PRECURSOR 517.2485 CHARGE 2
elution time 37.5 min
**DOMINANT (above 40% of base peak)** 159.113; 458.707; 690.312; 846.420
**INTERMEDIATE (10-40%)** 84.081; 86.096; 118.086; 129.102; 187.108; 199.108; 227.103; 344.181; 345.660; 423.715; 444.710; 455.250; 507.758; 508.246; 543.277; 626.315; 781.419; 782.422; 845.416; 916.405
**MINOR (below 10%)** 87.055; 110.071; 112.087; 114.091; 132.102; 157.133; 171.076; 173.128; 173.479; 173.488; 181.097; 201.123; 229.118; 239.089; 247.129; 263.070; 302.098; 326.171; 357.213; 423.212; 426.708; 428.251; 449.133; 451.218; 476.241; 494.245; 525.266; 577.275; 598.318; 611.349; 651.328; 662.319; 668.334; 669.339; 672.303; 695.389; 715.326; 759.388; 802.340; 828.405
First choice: KLDADM(ox)PEV
How sure: very high
Alternative assignments: none found
Elemental formula: C43H72N10O17S
Mass error: +2.6 ppm
Matched intensity: 40%
Bond coverage: 6 of 8
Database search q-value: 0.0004
Protein: Neuroblast differentiation-associated protein AHNAK (AHNAK, Q09666)
Measured neutral mass: 1032.482 Da
Fragment matches: 84.081 (Imm-K-NH3), 86.096 (Imm-L/I), 118.086 (y1), 229.118 (y2-H2O), 247.129 (y2), 302.098 (int DAD), 326.171 (y3-H2O), 344.181 (y3), 345.660 (b6++), 357.213 (b3), 428.251 (b4), 449.133 (int DADM(ox)), 458.707 (b8++), 508.246 (parent-H2O++), 525.266 (b5-H2O), 543.277 (b5), 626.315 (b6-CH4SO), 662.319 (a6), 672.303 (b6-H2O), 690.312 (b6), 916.405 (b8)
Apparently also in the isolation window: SVSM(ox)RPPEI/2 at m/z 516.26, with 132.102 (y1), 187.108 (b2), 455.250 (y4), 577.275 (b5), 611.349 (y5), 845.416 (y7)

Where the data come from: The sample derives from Homo sapiens. The study characterises the HLA class I immunopeptidome of an Ewing sarcoma cell line expressing HLA-A*02:01 to find presented epitopes of the tumour-associated antigen LOXHD1. Cells were analysed before and after interferon gamma exposure, and the eluted peptides were fractionated into pools before LC-MS. Recorded for this sample: run type: fraction series; strain: SK-N-MC expressing HLA-A*02:01; material: cells; health: Ewing sarcoma; treatment: interferon gamma; dose: 100 IU/mL; time: 24 h; extract: HLA class I peptides (bb7.2 immunoprecipitation); fraction: 8. Was there a digestion step? No, the peptides were measured without protease treatment. Recorded with HCD fragmentation (instrument: Orbitrap Fusion).